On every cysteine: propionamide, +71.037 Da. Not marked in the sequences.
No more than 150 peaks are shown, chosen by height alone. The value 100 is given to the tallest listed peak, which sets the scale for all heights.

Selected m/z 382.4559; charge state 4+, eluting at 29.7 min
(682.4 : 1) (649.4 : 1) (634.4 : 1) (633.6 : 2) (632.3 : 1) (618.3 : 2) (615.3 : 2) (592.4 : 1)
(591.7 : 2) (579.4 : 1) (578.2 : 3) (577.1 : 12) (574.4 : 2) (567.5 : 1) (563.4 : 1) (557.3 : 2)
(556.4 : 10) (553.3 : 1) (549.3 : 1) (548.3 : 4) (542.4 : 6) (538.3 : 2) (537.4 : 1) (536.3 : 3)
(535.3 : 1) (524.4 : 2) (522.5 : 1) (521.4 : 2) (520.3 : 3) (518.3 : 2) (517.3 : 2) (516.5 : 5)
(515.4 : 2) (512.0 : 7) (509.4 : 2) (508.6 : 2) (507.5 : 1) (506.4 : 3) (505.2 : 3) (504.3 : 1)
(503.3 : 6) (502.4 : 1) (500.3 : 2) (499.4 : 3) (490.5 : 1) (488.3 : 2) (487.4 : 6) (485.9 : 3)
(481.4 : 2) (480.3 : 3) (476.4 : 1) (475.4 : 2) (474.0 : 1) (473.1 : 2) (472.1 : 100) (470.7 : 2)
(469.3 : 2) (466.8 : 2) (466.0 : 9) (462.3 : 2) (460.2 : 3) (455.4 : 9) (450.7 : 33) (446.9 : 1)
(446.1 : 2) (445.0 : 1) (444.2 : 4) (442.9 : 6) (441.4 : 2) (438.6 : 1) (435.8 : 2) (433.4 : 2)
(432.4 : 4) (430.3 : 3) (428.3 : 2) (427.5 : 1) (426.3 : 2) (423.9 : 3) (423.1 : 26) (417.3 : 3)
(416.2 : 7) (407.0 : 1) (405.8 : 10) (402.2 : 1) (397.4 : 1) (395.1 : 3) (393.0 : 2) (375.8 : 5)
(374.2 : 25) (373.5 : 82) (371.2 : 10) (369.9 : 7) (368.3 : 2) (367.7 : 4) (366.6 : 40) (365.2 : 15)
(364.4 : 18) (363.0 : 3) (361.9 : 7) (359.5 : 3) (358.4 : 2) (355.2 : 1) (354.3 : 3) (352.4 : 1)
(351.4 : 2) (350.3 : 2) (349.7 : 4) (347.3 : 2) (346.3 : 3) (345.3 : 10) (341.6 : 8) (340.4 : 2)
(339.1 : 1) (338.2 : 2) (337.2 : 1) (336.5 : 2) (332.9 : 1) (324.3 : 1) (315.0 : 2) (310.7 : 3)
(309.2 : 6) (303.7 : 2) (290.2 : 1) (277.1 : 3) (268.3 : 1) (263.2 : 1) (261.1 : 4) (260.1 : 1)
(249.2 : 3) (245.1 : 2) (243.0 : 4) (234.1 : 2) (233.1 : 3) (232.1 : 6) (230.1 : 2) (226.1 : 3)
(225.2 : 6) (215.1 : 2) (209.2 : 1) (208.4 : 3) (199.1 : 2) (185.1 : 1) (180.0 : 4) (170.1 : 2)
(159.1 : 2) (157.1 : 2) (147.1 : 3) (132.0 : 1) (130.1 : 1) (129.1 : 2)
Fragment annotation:
232.1: y2
261.1: b2
345.3: y3
371.2: b9+++
405.8: y7++
416.2: y4
423.1: y11+++ or b7++
455.4: y8++
472.1: y12+++
505.2: b4
556.4: b9++
Proposed peptide: IM[Oxidation]DELVKEHALGR
Match confidence: very strong, 99%
Error: +1.5 ppm
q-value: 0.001

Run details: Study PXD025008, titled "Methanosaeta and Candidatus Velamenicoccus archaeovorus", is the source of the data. Conditions of this sample: run type: fraction series; organism: Methanosaeta and Candidatus Velamenicoccus archaeovorus (enrichment culture); material: cells; medium: methanogenic medium with limonene as carbon source; extract: 10 000 S pellet (10kS cells); fraction: gel slice 10. Protease used: trypsin. Instrument: LTQ Orbitrap Velos; fragmentation: CID. Expect fragment mass errors of up to 0.5 m/z.